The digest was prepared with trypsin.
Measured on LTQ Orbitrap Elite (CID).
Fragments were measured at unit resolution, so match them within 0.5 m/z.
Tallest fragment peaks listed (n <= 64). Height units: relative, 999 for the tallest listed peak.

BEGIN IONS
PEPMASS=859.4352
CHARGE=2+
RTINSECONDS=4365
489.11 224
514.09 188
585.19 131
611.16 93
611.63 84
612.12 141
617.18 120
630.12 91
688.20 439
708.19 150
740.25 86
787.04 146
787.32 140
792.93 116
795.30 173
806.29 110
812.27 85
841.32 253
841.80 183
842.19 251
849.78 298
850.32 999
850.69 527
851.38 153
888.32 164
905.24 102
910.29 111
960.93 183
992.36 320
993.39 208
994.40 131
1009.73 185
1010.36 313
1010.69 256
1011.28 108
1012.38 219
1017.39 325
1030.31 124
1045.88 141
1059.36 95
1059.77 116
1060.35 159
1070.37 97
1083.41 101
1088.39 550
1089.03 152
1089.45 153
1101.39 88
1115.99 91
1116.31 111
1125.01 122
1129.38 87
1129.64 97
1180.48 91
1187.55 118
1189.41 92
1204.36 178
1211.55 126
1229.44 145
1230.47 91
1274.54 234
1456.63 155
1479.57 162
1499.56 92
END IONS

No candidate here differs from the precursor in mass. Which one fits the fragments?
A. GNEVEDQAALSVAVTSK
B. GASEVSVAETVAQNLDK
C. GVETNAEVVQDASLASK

Choice B (GASEVSVAETVAQNLDK). Tally of matched b and y ions: 1 for A, 15 for B and 1 for C.

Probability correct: 0.99
Annotation:
m/z 489.11: y4
m/z 617.18: y5
m/z 688.20: y6
m/z 787.32: y7
m/z 888.32: y8
m/z 1017.39: y9
m/z 1088.39: y10
m/z 1187.55: y11
m/z 1274.54: y12
m/z 795.30: y15++
m/z 630.12: b7
m/z 1030.31: b11
m/z 1101.39: b12
m/z 1229.44: b13
m/z 1456.63: b15
m/z 1070.37: y10-H2O
m/z 612.12: b7-H2O
m/z 812.27: b9-H2O
m/z 1012.38: b11-H2O
m/z 1083.41: b12-H2O
m/z 1211.55: b13-H2O
m/z 850.32: parent-H2O++
m/z 1230.47: b13 13C